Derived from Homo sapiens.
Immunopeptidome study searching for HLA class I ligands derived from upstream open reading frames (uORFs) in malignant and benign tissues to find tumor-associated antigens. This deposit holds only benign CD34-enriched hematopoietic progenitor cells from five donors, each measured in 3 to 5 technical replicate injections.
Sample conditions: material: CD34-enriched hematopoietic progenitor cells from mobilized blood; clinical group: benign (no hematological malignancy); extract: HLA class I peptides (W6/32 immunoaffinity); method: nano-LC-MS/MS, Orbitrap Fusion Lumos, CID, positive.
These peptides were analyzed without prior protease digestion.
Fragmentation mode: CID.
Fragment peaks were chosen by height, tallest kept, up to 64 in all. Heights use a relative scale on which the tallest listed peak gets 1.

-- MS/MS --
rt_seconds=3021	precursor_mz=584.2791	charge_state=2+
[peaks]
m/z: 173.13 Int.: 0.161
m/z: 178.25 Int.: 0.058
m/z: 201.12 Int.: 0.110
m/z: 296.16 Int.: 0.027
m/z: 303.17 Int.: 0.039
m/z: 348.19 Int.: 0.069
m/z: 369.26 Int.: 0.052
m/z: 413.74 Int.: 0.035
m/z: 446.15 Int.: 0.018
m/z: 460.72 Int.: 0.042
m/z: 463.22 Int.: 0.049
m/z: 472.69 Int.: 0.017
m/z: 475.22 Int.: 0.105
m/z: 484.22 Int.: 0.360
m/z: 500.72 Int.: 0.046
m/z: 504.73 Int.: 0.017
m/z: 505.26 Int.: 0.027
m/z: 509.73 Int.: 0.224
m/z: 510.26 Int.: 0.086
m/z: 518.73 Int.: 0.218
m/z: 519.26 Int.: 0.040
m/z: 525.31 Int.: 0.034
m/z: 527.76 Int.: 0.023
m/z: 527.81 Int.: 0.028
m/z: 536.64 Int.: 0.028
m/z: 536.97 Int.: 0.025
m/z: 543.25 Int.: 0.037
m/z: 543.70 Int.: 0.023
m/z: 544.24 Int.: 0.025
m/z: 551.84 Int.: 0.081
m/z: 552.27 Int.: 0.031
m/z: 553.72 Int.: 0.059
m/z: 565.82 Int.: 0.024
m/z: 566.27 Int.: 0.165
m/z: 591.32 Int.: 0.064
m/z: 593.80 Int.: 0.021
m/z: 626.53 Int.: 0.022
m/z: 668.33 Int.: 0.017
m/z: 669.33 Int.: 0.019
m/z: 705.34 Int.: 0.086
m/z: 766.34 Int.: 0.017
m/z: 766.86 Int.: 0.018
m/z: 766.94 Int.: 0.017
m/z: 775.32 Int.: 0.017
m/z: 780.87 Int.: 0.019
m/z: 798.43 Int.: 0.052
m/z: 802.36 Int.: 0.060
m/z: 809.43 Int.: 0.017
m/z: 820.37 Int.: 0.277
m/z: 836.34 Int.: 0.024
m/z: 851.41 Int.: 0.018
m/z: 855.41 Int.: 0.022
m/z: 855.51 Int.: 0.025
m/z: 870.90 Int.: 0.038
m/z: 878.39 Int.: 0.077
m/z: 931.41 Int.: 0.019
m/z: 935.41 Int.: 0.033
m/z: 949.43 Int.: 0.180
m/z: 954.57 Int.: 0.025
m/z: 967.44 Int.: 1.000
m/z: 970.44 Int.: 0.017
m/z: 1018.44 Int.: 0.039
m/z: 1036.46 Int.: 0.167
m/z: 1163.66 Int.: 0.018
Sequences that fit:
  SLFDKDGDGTI - almost certain
Chemical formula: C50H78N12O20
Calculated monoisotopic mass: 1166.5455 Da
Intensity explained: 68%
Species: Homo sapiens
Neutral mass: 1166.544 Da
Interpreted peaks:
y7	705.34
y8	820.37
y9	967.44
y9 2+	484.22
b2	201.12
b3	348.19
b4	463.22
b5	591.32
b8	878.39
b9	935.41
b10	1036.46
b10 2+	518.73
y8-H2O	802.36
y9-H2O	949.43
y9-H2O 2+	475.22
b10-H2O	1018.44
b10-H2O 2+	509.73
a2	173.13